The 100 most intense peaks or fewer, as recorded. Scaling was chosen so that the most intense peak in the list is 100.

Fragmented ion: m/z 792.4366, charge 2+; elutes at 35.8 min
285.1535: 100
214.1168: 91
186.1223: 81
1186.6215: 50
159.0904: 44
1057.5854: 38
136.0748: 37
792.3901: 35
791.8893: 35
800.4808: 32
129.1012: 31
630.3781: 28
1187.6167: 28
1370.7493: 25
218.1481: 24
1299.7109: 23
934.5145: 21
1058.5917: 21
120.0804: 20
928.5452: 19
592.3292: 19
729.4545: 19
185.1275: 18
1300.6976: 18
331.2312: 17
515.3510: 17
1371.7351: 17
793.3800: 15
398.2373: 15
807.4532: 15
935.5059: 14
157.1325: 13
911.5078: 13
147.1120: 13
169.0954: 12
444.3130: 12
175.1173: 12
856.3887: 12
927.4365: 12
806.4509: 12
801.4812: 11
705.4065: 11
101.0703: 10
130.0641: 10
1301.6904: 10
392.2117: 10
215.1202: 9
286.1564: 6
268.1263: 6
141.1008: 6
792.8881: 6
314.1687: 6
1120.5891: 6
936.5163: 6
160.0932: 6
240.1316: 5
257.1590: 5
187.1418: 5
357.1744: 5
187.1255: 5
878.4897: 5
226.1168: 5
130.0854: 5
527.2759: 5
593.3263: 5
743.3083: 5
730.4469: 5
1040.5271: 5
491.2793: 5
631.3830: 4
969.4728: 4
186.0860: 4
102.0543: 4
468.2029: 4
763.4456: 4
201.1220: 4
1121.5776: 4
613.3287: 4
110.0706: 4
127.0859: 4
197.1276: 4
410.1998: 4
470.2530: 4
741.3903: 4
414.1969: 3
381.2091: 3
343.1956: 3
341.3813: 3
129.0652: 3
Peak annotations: 147.1120 y1, 218.1481 y2, 331.2312 y3, 444.3130 y4, 515.3510 y5, 630.3781 y6, 800.4808 y8, 928.5452 y9, 1057.5854 y10, 1186.6215 y11, 1299.7109 y12, 1370.7493 y13, 214.1168 b2, 285.1535 b3, 398.2373 b4, 527.2759 b5, 129.1012 y1-H2O, 130.0854 y1-NH3, 201.1220 y2-NH3, 911.5078 y9-NH3, 268.1263 b3-NH3, 381.2091 b4-NH3, 186.1223 a2, 257.1590 a3, 157.1325 AL-CO internal, 185.1275 AL internal, 314.1687 ALE internal, 357.1744 AVDA internal, 414.1969 QAVD internal, 101.0703 imm Q, 102.0543 imm E, 187.1255 a2 M+1, 215.1202 b2 M+1, 286.1564 b3 M+1, 631.3830 y6 M+1, 801.4812 y8 M+1, 1058.5917 y10 M+1, 1187.6167 y11 M+1
Top candidate: NVALEEQAVDAIIAK (confidence 99%)
Elemental formula: C69H118N18O24
Bond coverage: 12 of 14
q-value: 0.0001
Source protein: Trigger factor (tig, Q9KQS5)
Organism: Vibrio cholerae

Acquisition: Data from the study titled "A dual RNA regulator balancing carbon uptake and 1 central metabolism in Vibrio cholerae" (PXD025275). Origin (species): Vibrio cholerae O1 biovar El Tor str. N16961. Anti-FLAG co-immunoprecipitation from mid-log LB cultures; SP3 cleanup, reduction, alkylation, trypsin digestion; nanoLC on Acclaim PepMap C18 (50 cm) coupled to Q Exactive Plus; Proteome Discoverer SequestHT search. Recorded for this sample: material: cell lysate immunoprecipitate; genotype: wild type with SPA-tagged vcdP over-expression plasmid; treatment: anti-FLAG pull-down; medium: LB; time: mid-log phase. Protein digestion was performed with trypsin. Recorded with HCD fragmentation (instrument: Q Exactive Plus).